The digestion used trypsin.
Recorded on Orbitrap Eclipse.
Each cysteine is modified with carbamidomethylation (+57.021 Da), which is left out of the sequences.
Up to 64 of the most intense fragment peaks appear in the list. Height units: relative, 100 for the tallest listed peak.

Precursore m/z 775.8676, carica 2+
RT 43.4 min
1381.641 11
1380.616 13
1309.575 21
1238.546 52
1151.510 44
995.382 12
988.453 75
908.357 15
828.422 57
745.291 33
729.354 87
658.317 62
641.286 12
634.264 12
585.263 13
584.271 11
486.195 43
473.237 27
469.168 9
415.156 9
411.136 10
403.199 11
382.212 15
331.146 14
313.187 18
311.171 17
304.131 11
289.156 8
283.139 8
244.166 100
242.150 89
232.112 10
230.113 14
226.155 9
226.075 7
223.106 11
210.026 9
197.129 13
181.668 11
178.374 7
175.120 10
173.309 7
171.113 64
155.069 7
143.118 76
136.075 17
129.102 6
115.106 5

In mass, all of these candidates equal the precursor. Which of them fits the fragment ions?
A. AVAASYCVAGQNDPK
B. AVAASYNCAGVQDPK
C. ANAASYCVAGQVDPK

Chosen: A (AVAASYCVAGQNDPK). Number of matched b and y ions: 13 for A, 9 for B and 1 for C.

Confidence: 99%
Peak annotations: 129.102 = y1-H2O, 136.075 = immonium Y, 143.118 = a2, 171.113 = b2, 226.155 = y2-H2O, 230.113 = int(AAS), 242.150 = b3, 244.166 = y2, 313.187 = b4, 331.146 = int(CVA), 382.212 = b5-H2O, 411.136 = int(SYC), 415.156 = int(GQND), 473.237 = y4, 584.271 = y5-NH3, 641.286 = y6-NH3, 658.317 = y6, 729.354 = y7, 828.422 = y8, 988.453 = y9, 1151.510 = y10, 1238.546 = y11, 1309.575 = y12, 1380.616 = y13